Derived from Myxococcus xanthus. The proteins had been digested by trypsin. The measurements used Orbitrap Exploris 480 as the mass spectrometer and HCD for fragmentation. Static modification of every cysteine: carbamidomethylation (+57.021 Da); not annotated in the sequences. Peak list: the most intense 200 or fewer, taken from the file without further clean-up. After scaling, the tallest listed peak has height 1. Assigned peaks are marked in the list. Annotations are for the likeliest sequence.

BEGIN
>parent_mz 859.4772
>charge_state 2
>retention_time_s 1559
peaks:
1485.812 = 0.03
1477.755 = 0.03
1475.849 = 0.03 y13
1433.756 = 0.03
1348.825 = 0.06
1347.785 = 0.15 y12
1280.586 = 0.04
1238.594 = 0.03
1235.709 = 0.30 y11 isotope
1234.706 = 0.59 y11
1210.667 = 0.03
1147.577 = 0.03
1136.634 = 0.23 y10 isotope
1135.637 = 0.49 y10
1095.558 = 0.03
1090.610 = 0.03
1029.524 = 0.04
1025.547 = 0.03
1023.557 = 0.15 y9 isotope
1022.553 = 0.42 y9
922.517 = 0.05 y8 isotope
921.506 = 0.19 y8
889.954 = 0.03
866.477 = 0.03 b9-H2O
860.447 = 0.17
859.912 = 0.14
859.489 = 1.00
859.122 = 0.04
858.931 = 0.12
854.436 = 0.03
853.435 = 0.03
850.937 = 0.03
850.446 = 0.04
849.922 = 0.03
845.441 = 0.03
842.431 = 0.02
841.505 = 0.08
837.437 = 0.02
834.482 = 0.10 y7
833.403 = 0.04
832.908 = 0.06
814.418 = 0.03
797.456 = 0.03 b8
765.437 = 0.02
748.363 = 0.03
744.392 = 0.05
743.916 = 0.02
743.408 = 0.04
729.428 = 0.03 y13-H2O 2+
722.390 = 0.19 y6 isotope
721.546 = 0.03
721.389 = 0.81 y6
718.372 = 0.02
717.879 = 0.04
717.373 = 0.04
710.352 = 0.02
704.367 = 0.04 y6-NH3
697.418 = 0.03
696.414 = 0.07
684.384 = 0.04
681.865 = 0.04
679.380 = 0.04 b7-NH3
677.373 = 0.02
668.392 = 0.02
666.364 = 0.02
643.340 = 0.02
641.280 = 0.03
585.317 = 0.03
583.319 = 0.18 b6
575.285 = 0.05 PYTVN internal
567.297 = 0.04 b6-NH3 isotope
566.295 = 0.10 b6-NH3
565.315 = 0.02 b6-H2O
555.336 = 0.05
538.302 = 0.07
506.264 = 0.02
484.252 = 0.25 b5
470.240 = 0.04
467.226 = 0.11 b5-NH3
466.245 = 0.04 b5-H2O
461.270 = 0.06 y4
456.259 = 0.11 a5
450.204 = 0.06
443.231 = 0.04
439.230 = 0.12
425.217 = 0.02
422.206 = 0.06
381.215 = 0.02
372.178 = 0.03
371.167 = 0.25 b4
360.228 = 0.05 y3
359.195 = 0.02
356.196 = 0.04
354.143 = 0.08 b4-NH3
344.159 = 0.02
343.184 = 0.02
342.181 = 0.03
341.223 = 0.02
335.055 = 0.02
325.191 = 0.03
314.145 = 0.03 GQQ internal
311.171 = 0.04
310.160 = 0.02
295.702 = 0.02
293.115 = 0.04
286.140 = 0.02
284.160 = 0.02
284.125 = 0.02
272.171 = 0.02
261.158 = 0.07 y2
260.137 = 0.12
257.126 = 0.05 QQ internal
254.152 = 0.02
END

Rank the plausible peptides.
GGQQIVITSIPYTVNK
Confidence in the match: secure, 99%